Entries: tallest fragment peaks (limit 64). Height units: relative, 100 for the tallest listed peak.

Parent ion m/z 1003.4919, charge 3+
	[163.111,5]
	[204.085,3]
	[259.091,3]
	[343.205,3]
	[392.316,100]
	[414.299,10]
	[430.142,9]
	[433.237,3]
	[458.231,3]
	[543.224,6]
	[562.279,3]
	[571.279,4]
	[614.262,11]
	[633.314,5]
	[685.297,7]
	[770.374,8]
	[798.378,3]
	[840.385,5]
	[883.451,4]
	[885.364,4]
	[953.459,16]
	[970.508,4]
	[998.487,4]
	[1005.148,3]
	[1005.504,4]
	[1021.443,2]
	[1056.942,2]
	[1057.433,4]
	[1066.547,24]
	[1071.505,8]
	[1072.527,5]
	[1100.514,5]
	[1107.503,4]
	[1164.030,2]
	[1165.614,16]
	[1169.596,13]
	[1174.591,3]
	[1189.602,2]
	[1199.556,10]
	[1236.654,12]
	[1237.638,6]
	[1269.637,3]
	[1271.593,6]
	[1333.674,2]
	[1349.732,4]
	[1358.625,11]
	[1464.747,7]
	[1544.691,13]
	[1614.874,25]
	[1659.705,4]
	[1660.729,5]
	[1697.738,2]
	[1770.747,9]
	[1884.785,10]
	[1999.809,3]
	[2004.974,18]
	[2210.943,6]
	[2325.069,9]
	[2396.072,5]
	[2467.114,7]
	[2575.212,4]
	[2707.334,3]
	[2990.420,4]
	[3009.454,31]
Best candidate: DADLRPGDIIVAIN(+0.98)GESAEGMLHAEAQSK
How sure: very strong
PTMs: deamidation on N14; Error: -0.6 ppm; Protein: PDZ and LIM domain protein 2 (PDLIM2, Q96JY6); Species: Homo sapiens; Precursor neutral mass: 3007.454 Da
Fragment matches:
	[163.111,5] <n/a>
	[204.085,3] <n/a>
	[259.091,3] <n/a>
	[343.205,3] <n/a>
	[392.316,100] <n/a>
	[414.299,10] <n/a>
	[430.142,9] <n/a>
	[433.237,3] <y4>
	[458.231,3] <n/a>
	[543.224,6] <n/a>
	[562.279,3] <y5>
	[571.279,4] <b5>
	[614.262,11] <n/a>
	[633.314,5] <y6>
	[685.297,7] <n/a>
	[770.374,8] <y7>
	[798.378,3] <n/a>
	[840.385,5] <b8>
	[883.451,4] <y8>
	[885.364,4] <n/a>
	[953.459,16] <b9>
	[970.508,4] <n/a>
	[998.487,4] <n/a>
	[1005.148,3] <n/a>
	[1005.504,4] <n/a>
	[1021.443,2] <n/a>
	[1056.942,2] <n/a>
	[1057.433,4] <n/a>
	[1066.547,24] <b10>
	[1071.505,8] <y10>
	[1072.527,5] <n/a>
	[1100.514,5] <n/a>
	[1107.503,4] <n/a>
	[1164.030,2] <n/a>
	[1165.614,16] <b11>
	[1169.596,13] <n/a>
	[1174.591,3] <n/a>
	[1189.602,2] <n/a>
	[1199.556,10] <n/a>
	[1236.654,12] <b12>
	[1237.638,6] <n/a>
	[1269.637,3] <n/a>
	[1271.593,6] <y12>
	[1333.674,2] <n/a>
	[1349.732,4] <b13>
	[1358.625,11] <y13>
	[1464.747,7] <b14>
	[1544.691,13] <y15>
	[1614.874,25] <n/a>
	[1659.705,4] <y16>
	[1660.729,5] <n/a>
	[1697.738,2] <n/a>
	[1770.747,9] <n/a>
	[1884.785,10] <n/a>
	[1999.809,3] <n/a>
	[2004.974,18] <n/a>
	[2210.943,6] <n/a>
	[2325.069,9] <n/a>
	[2396.072,5] <n/a>
	[2467.114,7] <n/a>
	[2575.212,4] <n/a>
	[2707.334,3] <y26>
	[2990.420,4] <n/a>
	[3009.454,31] <n/a>

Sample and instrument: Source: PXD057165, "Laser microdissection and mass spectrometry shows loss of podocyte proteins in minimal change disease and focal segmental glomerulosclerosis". The sample was prepared from Homo sapiens. Observational proteomic study comparing podocyte proteins in laser-microdissected glomeruli from kidney biopsies of adults with minimal change disease and primary focal segmental glomerulosclerosis against membranous nephropathy (proteinuric control) and time-zero kidney transplant biopsies (nonproteinuric control). Each case was processed and analysed separately by label-free LC-MS/MS. Digested with trypsin. The spectra were recorded on Q Exactive.